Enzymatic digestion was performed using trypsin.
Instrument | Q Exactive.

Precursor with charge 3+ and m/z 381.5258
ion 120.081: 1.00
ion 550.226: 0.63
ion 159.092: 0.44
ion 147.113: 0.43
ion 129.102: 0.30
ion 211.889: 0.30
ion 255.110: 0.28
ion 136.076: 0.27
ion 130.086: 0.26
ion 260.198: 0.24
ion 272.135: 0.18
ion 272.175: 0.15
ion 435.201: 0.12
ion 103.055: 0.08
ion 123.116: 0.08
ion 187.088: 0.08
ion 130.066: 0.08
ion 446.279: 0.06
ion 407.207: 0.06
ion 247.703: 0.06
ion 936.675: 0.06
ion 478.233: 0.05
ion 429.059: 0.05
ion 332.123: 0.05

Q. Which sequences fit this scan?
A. DRYDFWLK
Match probability: 99%
Other possibilities: nothing close

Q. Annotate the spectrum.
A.
immonium F: 120.08
b4: 550.23
immonium W: 159.09
y1: 147.11
y1-H2O: 129.10
b2-NH3: 255.11
immonium Y: 136.08
y1-NH3: 130.09
y2: 260.20
b2: 272.14
b3: 435.20
y3: 446.28
a3: 407.21